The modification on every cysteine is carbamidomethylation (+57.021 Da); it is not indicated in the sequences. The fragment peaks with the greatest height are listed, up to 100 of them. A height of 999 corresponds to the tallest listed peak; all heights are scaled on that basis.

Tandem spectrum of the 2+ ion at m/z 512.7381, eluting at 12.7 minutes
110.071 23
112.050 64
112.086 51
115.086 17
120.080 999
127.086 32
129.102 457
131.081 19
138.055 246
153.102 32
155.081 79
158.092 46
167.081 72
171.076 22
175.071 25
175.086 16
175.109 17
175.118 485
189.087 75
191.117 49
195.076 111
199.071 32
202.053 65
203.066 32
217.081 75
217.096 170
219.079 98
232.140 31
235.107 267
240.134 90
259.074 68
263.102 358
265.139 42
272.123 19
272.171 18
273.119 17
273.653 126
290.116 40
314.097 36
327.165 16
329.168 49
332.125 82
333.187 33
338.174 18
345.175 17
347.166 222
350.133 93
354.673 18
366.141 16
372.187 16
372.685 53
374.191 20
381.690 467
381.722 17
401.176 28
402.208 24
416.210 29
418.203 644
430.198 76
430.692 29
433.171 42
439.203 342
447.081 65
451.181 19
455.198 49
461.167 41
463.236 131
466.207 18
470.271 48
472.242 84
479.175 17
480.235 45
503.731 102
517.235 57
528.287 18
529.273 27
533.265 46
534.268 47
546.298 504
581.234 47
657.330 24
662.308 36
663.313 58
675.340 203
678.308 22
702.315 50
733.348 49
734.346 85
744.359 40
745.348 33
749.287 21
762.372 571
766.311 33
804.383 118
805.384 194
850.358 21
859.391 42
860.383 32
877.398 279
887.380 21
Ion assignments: 112.09 is imm. R-NH3, 120.08 is imm. F, 158.09 is y1-NH3, 175.07 is internal DS-CO, 175.12 is y1, 189.09 is internal SE-CO, 199.07 is internal SE-H2O, 203.07 is internal DS, 217.08 is internal SE, 235.11 is a2, 263.10 is b2, 265.14 is y5-NH3 2+, 273.12 is y2-NH3, 273.65 is y5 2+, 327.17 is internal SEK-H2O, 329.17 is y6-H2O 2+, 332.13 is b3-H2O, 338.17 is y6 2+, 345.18 is internal SEK, 347.17 is y3, 350.13 is b3, 372.19 is internal KAGD, 372.69 is y7-H2O 2+, 381.69 is y7 2+, 401.18 is y4-NH3, 416.21 is internal SEKA, 418.20 is y4, 430.20 is y8-H2O 2+, 430.69 is y8-NH3 2+, 439.20 is y8 2+, 451.18 is a4, 461.17 is b4-H2O, 479.18 is b4, 503.73 is p-H2O 2+, 528.29 is y5-H2O, 529.27 is y5-NH3, 546.30 is y5, 657.33 is y6-H2O, 675.34 is y6, 678.31 is b6, 744.36 is y7-H2O, 745.35 is y7-NH3, 762.37 is y7, 850.36 is b8, 859.39 is y8-H2O, 877.40 is y8
First choice: FDSEKAGDR (prob. 0.99)
Chemical formula: C42H65N13O17 | Monoisotopic mass: 1023.4621 Da | Precursor mass error: -0.5 ppm | Bond coverage: 7 of 8 | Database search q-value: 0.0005

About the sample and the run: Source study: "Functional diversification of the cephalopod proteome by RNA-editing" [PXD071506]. The study covers Homo sapiens and Doryteuthis pealeii. Peptides were produced with trypsin as the protease. Instrument: Orbitrap Exploris 480 (fragmentation by HCD).